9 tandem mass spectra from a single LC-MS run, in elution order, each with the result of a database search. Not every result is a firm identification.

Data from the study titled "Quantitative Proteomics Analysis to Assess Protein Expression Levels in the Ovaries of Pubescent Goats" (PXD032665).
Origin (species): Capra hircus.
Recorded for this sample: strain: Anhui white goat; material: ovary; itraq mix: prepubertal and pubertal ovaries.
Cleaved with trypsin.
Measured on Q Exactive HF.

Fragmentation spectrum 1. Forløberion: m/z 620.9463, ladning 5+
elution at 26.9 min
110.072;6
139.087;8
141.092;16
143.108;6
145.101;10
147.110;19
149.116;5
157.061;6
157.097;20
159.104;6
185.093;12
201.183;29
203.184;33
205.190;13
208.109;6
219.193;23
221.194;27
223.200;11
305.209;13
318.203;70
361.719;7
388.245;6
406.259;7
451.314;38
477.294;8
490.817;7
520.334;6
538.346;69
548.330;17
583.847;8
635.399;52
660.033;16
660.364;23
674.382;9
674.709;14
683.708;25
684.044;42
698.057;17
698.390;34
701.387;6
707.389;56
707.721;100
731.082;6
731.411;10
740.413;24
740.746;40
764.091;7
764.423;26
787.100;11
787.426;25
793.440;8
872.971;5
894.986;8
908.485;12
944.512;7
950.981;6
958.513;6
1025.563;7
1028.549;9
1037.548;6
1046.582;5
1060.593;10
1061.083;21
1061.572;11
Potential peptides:
- [iTRAQ8plex]-TAAK[iTRAQ8plex]GEATAERPGEAAVASSPSK[iTRAQ8plex] via the M+2 peak 99%
Share of listed intensity explained: 58%
Cleavages seen: 14 of 22
Species: Capra hircus
Ion assignments:
451.31: y1
538.35: y2
635.40: y3
318.20: y3 2+
361.72: y4 2+
406.26: b1
477.29: b2
548.33: b3
490.82: b4 2+
583.85: b6 2+
660.03: b14 3+
683.71: b15 3+
1060.59: b16 2+
707.39: b16 3+
740.41: b17 3+
764.09: b18 3+
958.51: y17-NH3 2+
520.33: a3
305.21: cleaved tag
660.36: b14 3+ M+1
684.04: b15 3+ M+1
707.72: b16 3+ M+1
740.75: b17 3+ M+1
764.42: b18 3+ M+1

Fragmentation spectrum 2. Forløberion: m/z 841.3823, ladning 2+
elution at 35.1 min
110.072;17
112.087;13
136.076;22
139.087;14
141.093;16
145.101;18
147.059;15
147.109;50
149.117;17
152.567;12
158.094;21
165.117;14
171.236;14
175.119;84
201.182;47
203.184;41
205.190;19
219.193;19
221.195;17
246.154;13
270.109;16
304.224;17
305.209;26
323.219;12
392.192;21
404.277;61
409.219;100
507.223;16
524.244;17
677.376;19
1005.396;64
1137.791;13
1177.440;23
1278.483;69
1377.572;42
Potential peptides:
- [iTRAQ8plex]-VTGDC[Propionamide]C[Carbamidomethyl]FDYAR 75%
Ion assignments:
175.12: y1
246.15: y2
409.22: y3
524.24: y4
1005.40: y7
1177.44: y9
1278.48: y10
404.28: b1
677.38: b4
158.09: y1-NH3
392.19: y3-NH3
507.22: y4-NH3
112.09: Imm-R-NH3
136.08: Imm-Y

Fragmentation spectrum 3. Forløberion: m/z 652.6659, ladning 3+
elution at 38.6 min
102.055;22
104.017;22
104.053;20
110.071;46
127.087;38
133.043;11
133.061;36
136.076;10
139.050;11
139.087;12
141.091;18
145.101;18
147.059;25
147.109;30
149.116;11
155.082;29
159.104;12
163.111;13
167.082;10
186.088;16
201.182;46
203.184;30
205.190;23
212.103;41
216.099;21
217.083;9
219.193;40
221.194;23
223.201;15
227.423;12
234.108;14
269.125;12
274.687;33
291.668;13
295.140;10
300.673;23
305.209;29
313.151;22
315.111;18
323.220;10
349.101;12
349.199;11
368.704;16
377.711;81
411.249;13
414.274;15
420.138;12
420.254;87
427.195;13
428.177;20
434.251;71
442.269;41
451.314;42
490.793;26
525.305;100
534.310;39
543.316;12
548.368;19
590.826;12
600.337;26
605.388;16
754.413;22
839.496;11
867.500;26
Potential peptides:
- [iTRAQ8plex]-HTGPGILSMANAGPNTN 99%
Error: -4.0 ppm
Share of listed intensity explained: 55%
Cleavages seen: 10 of 16
Ion assignments:
133.06: y1
234.11: y2
442.27: b1
543.32: b2
600.34: b3
300.67: b3 2+
349.20: b4 2+
754.41: b5
377.71: b5 2+
867.50: b6
434.25: b6 2+
490.79: b7 2+
534.31: b8 2+
216.10: y2-H2O
217.08: y2-NH3
427.20: y4-H2O
428.18: y4-NH3
525.31: b2-H2O
291.67: b3-H2O 2+
368.70: b5-H2O 2+
590.83: b9-H2O 2+
414.27: a1
127.09: GP-CO internal
155.08: GP internal
186.09: AN internal
212.10: PN internal
269.13: GPN internal
295.14: PNT-H2O internal
313.15: PNT internal
104.05: Imm-M
110.07: Imm-H

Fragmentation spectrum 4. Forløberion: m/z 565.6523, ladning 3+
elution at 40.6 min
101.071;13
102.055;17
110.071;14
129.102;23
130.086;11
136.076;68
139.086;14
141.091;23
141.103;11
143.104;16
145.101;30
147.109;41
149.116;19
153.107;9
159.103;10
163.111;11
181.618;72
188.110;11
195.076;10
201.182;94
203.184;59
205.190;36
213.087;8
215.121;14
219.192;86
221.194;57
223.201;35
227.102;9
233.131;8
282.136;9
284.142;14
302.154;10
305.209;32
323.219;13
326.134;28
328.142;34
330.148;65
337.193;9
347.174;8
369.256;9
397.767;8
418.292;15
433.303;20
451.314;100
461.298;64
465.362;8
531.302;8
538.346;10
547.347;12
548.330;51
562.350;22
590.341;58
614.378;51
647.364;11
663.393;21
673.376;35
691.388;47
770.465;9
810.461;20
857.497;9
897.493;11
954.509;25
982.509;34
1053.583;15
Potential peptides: none found

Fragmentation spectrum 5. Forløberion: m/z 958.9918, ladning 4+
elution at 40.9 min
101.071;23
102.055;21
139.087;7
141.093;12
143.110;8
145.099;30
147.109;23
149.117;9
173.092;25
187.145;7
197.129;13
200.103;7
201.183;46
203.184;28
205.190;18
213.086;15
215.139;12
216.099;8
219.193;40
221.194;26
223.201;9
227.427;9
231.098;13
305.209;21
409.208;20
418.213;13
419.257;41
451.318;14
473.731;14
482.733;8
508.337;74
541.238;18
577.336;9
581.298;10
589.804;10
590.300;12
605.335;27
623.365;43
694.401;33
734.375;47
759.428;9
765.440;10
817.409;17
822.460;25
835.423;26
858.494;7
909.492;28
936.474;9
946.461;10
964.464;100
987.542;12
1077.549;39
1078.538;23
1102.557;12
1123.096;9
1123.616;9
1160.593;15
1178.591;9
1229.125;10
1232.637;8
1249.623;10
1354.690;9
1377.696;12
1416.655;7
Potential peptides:
- [iTRAQ8plex]-NWETEITAQPDGGK[iTRAQ8plex]VENC[Carbamidomethyl]ATLSGAAN[Deamidated]GK[iTRAQ8plex] via the M+1 peak 90%
Share of listed intensity explained: 64%
Cleavages seen: 18 of 27
Ion assignments:
451.32: y1
508.34: y2
623.37: y3
694.40: y4
765.44: y5
822.46: y6
909.49: y7
1123.62: y9
1354.69: y11
419.26: b1
605.34: b2
734.38: b3
835.42: b4
964.46: b5
1077.55: b6
1178.59: b7
1249.62: b8
1377.70: b9
817.41: b4-H2O
946.46: b5-H2O
1160.59: b7-H2O
577.34: a2
936.47: a5
173.09: TA internal
187.15: IT-CO internal
197.13: IT-H2O internal
200.10: AQ internal
213.09: PD internal
215.14: IT internal
216.10: SGA internal
231.10: ET internal
759.43: PDGGK[iTRAQ8plex] internal
858.49: PDGGK[iTRAQ8plex]V internal
101.07: Imm-Q
102.06: Imm-E
305.21: cleaved tag

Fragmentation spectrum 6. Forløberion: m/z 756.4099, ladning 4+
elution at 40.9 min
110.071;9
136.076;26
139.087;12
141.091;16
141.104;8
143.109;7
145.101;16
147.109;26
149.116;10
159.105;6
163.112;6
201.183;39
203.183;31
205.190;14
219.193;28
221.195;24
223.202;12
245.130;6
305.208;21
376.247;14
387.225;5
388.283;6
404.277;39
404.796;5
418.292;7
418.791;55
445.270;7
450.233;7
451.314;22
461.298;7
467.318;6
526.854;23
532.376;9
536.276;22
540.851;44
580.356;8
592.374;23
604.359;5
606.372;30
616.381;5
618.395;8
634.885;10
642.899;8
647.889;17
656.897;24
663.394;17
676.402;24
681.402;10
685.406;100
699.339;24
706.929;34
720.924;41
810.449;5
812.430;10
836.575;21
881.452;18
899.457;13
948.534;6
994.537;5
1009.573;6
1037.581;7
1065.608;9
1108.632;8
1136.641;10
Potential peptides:
- [iTRAQ8plex]-AC[Carbamidomethyl]YLSINPQK[iTRAQ8plex]DEALETEK[iTRAQ8plex] via the M+1 peak 75%
- [iTRAQ8plex]-AC[Carbamidomethyl]YLSIN[Deamidated]PQK[iTRAQ8plex]DEALETEK[iTRAQ8plex] 20%
Species: Capra hircus
Ion assignments (first sequence):
451.31: y1
580.36: y2
681.40: y3
810.45: y4
948.53: y11 2+
376.25: b1
536.28: b2
699.34: b3
812.43: b4
899.46: b5
663.39: y3-H2O
881.45: b5-H2O
994.54: b6-H2O
136.08: Imm-Y
305.21: cleaved tag

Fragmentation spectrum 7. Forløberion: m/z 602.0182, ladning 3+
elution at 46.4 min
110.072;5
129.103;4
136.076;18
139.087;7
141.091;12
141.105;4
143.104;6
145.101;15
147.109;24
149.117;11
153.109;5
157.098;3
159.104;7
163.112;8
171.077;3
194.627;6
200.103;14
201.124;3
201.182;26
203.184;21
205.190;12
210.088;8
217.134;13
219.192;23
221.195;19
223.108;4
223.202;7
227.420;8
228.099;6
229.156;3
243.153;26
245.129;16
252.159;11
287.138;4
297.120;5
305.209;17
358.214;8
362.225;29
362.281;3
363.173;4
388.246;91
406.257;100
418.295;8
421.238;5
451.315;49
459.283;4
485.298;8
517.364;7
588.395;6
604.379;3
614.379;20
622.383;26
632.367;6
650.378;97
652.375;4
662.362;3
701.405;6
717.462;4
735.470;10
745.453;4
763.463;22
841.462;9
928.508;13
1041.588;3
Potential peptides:
- [iTRAQ8plex]-TPFLLSGT[Dehydrated]SYK[iTRAQ8plex] 75%
- [iTRAQ8plex]-TPFLLS[Dehydrated]GTSYK[iTRAQ8plex] 5%
Species: Capra hircus
Ion assignments (first sequence):
451.32: y1
614.38: y2
701.41: y3
841.46: y5
421.24: y5 2+
928.51: y6
1041.59: y7
406.26: b1
650.38: b3
763.46: b4
485.30: b2-H2O
632.37: b3-H2O
745.45: b4-H2O
622.38: a3
735.47: a4
171.08: T[Dehydrated]S internal
201.12: LS internal
210.09: SGT[Dehydrated]-H2O internal
217.13: PF-CO internal
228.10: SGT[Dehydrated] internal
245.13: PF internal
136.08: Imm-Y
305.21: cleaved tag

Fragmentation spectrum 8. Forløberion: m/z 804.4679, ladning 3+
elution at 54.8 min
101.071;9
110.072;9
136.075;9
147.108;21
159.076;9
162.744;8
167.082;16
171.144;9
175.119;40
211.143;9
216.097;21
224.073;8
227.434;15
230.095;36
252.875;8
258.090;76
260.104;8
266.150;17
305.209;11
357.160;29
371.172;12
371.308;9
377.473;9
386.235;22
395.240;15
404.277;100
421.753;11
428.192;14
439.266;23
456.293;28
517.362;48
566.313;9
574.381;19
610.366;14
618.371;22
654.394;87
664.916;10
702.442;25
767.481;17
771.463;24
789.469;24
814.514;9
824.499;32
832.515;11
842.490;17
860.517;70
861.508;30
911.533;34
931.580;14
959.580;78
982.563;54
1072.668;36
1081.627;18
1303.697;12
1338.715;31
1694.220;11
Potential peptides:
- [iTRAQ8plex]-VIGQSAVLPC[Carbamidomethyl]VASGLPTPAIR via the M+1 peak 99%
Share of listed intensity explained: 77%
Cleavages seen: 16 of 20
Ion assignments:
175.12: y1
456.29: y4
654.39: y6
767.48: y7
824.50: y8
911.53: y9
982.56: y10
1081.63: y11
1338.72: y13
404.28: b1
517.36: b2
574.38: b3
702.44: b4
789.47: b5
860.52: b6
959.58: b7
1072.67: b8
439.27: y4-NH3
771.46: b5-H2O
842.49: b6-H2O
832.52: a6
931.58: a7
159.08: SA internal
211.14: LP internal
216.10: QS internal
230.10: PC[Carbamidomethyl]-CO internal
258.09: PC[Carbamidomethyl] internal
260.10: C[Carbamidomethyl]V internal
357.16: PC[Carbamidomethyl]V internal
371.17: LPC[Carbamidomethyl] internal
428.19: PC[Carbamidomethyl]VA internal
101.07: Imm-Q

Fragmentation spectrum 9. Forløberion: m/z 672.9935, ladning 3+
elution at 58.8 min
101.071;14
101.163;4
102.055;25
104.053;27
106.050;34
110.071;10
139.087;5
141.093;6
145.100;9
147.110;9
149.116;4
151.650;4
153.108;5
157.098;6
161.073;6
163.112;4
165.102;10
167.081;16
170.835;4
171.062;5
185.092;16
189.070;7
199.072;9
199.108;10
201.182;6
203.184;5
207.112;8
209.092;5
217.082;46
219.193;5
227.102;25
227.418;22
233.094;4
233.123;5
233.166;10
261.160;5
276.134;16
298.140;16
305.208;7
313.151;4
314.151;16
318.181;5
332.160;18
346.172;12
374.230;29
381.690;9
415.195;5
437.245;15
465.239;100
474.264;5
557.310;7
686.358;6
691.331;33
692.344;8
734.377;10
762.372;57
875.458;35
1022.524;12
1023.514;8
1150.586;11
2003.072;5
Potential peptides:
- [iTRAQ8plex]-C[Carbamidomethyl]PEALFQPSFLGMES 99%
Error: -2.6 ppm
Share of listed intensity explained: 71%
Cleavages seen: 7 of 14
Ion assignments:
106.05: y1
465.24: b1
691.33: b3
762.37: b4
875.46: b5
1022.52: b6
1150.59: b7
217.08: y2-H2O
437.25: a1
734.38: a4
157.10: PS-CO internal
161.07: GM-CO internal
167.08: PS-H2O internal
185.09: PS internal
189.07: GM internal
199.11: PE-CO internal
209.09: PE-H2O internal
227.10: PE internal
233.17: LF-CO internal
261.16: LF internal
276.13: FQ internal
298.14: PEA internal
313.15: QPS internal
314.15: PSF-H2O internal
318.18: FLG internal
332.16: PSF internal
101.07: Imm-Q
102.06: Imm-E
104.05: Imm-M